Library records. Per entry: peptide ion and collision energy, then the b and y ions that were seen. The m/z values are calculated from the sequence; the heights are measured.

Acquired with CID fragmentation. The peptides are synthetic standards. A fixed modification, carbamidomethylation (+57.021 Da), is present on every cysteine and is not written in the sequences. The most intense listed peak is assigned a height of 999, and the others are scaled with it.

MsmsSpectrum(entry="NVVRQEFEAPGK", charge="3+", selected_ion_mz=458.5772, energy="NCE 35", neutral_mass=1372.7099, data=[(186.616, 120, "y4²⁺"), (214.119, 90, "b2"), (313.187, 10, "b3"), (363.698, 10, "b6²⁺"), (372.224, 20, "y4"), (437.233, 20, "b7²⁺"), (501.267, 40, "y5"), (531.272, 50, "y9²⁺"), (580.807, 999, "y10²⁺"), (630.341, 20, "y11²⁺"), (648.335, 20, "y6")])

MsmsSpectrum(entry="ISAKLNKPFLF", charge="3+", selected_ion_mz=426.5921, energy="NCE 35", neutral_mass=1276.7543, data=[(166.086, 50, "y1"), (201.123, 50, "b2"), (500.303, 30, "b9²⁺"), (503.808, 30, "y8²⁺"), (523.292, 10, "y4"), (539.326, 350, "y9²⁺"), (556.845, 60, "b10²⁺"), (582.842, 999, "y10²⁺"), (878.513, 10, "y7")])

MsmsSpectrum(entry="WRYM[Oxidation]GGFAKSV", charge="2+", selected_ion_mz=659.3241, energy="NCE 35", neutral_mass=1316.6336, data=[(205.118, 40, "y2"), (333.213, 110, "y3"), (343.188, 50, "b2"), (404.250, 50, "y4"), (457.703, 20, "b7²⁺"), (493.221, 40, "b8²⁺"), (506.251, 20, "b3"), (551.319, 50, "y5"), (557.269, 240, "b9²⁺"), (566.284, 40, "y10²⁺"), (600.785, 819, "b10²⁺"), (608.340, 20, "y6"), (653.286, 30, "b4"), (710.308, 20, "b5"), (767.329, 60, "b6"), (812.397, 10, "y8"), (914.398, 270, "b7"), (975.460, 40, "y9"), (985.435, 999, "b8"), (1113.530, 170, "b9")])

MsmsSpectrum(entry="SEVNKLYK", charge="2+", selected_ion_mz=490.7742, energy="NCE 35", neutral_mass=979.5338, data=[(147.113, 70, "y1"), (217.082, 549, "b2"), (310.176, 230, "y2"), (316.150, 60, "b3"), (333.203, 20, "y5²⁺"), (382.737, 599, "y6²⁺"), (423.260, 170, "y3"), (430.193, 40, "b4"), (447.258, 140, "y7²⁺"), (551.355, 110, "y4"), (558.288, 70, "b5"), (665.398, 529, "y5"), (671.372, 210, "b6"), (764.466, 999, "y6"), (834.436, 300, "b7"), (893.509, 10, "y7")])

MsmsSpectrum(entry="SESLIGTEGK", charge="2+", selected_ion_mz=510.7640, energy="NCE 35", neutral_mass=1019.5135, data=[(204.134, 39, "y2"), (217.082, 402, "b2"), (304.114, 104, "b3"), (333.177, 52, "y3"), (402.727, 39, "y8²⁺"), (417.198, 195, "b4"), (434.225, 104, "y4"), (467.248, 39, "y9²⁺"), (491.246, 999, "y5"), (530.282, 246, "b5"), (587.304, 52, "b6"), (604.330, 545, "y6"), (688.351, 26, "b7"), (717.414, 143, "y7"), (804.446, 973, "y8"), (817.394, 26, "b8"), (874.415, 13, "b9")])

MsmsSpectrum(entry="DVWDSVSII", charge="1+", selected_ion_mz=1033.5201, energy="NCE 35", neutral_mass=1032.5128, data=[(516.209, 37, "b4"), (603.241, 37, "b5"), (702.309, 444, "b6"), (789.341, 370, "b7"), (819.425, 74, "y7"), (902.425, 999, "b8")])

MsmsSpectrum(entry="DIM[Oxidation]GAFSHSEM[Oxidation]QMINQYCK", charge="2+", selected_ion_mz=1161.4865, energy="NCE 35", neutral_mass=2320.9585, data=[(470.207, 250, "y3"), (504.212, 416, "b5"), (598.265, 166, "y4"), (651.281, 166, "b6"), (712.308, 999, "y5"), (738.313, 166, "b7"), (825.392, 416, "y6"), (875.372, 166, "b8"), (909.884, 250, "y14²⁺"), (945.403, 333, "y15²⁺"), (956.433, 333, "y7"), (962.404, 166, "b9"), (973.913, 250, "y16²⁺"), (1008.418, 166, "b17²⁺"), (1047.431, 833, "y17²⁺"), (1084.491, 166, "y8"), (1088.434, 416, "b18²⁺"), (1091.446, 250, "b10"), (1103.973, 916, "y18²⁺"), (1231.527, 166, "y9"), (1238.482, 166, "b11"), (1360.569, 166, "y10"), (1366.540, 166, "b12"), (1447.601, 416, "y11"), (1497.581, 333, "b13"), (1584.660, 250, "y12"), (1610.665, 749, "b14"), (1671.692, 333, "y13"), (1724.708, 250, "b15"), (1818.761, 166, "y14"), (1852.766, 166, "b16")])

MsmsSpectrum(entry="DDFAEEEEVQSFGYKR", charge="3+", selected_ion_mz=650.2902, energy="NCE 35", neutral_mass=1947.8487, data=[(231.061, 48, "b2"), (262.153, 32, "y4²⁺"), (378.130, 113, "b3"), (379.203, 48, "y6²⁺"), (443.233, 32, "y7²⁺"), (449.167, 97, "b4"), (466.277, 32, "y3"), (492.767, 64, "y8²⁺"), (523.299, 32, "y4"), (557.288, 81, "y9²⁺"), (578.209, 97, "b5"), (621.809, 354, "y10²⁺"), (686.331, 419, "y11²⁺"), (707.252, 32, "b6"), (750.852, 838, "y12²⁺"), (757.399, 32, "y6"), (786.370, 999, "y13²⁺"), (836.294, 32, "b7"), (859.905, 919, "y14²⁺"), (887.876, 64, "b15²⁺"), (917.418, 81, "y15²⁺"), (984.526, 16, "y8"), (1064.406, 16, "b9")])

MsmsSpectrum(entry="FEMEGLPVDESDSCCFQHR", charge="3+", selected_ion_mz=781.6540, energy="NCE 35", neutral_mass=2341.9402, data=[(277.118, 90, "b2"), (408.159, 40, "b3"), (537.201, 60, "b4"), (594.223, 10, "b5"), (663.254, 10, "y10²⁺"), (707.307, 120, "b6"), (720.767, 20, "y11²⁺"), (770.301, 50, "y12²⁺"), (818.828, 999, "y13²⁺"), (875.370, 110, "y14²⁺"), (903.880, 599, "y15²⁺"), (968.402, 310, "y16²⁺"), (994.398, 10, "y7"), (1033.922, 979, "y17²⁺"), (1098.443, 30, "y18²⁺")])